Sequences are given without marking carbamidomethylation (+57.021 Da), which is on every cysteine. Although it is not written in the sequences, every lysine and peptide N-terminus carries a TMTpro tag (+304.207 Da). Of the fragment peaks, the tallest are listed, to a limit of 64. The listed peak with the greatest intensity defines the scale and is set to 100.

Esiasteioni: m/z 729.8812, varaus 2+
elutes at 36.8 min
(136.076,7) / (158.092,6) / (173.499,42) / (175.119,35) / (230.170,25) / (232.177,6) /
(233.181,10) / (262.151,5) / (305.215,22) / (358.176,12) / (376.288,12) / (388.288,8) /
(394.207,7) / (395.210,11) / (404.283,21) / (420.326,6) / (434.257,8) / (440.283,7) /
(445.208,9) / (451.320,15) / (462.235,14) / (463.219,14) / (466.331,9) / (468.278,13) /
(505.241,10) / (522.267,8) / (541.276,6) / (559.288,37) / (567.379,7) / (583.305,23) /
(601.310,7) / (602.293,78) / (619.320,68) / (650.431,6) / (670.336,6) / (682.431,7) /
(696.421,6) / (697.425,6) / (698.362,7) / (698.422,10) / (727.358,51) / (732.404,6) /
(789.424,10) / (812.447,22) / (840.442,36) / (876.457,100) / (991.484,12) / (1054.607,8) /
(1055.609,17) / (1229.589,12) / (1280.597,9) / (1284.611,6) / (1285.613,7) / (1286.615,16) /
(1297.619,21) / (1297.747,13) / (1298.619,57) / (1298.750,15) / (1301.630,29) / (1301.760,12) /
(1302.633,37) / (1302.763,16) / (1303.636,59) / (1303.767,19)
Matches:
1) YDSGIPPYSR (confidence 99%)
Modifications: only the fixed ones
Calculated mass: 1457.7475 Da
Precursor error: +0.2 ppm
Explained intensity: 46%
Bond coverage: 8 of 9
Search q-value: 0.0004
Order not shown by the fragments: P7-Y8
Labelled peaks:
136.08 → imm(Y)
158.09 → y1-NH3+
175.12 → y1+
262.15 → y2+
305.22 → whole tag
358.18 → int PPY
440.28 → a1+
445.21 → int PPYS
468.28 → b1+
505.24 → y4-NH3+
522.27 → y4+
583.31 → b2+
601.31 → y5-H2O+
602.29 → y5-NH3+
619.32 → y5+
670.34 → b3+
727.36 → b4+
732.40 → y6+
789.42 → y7+
812.45 → a5+
840.44 → b5+
876.46 → y8+
991.48 → y9+

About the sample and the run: This sample is of Rattus norvegicus origin. Proteins were subjected to digestion with trypsin. The measurements used Orbitrap Fusion as the mass spectrometer and HCD for fragmentation.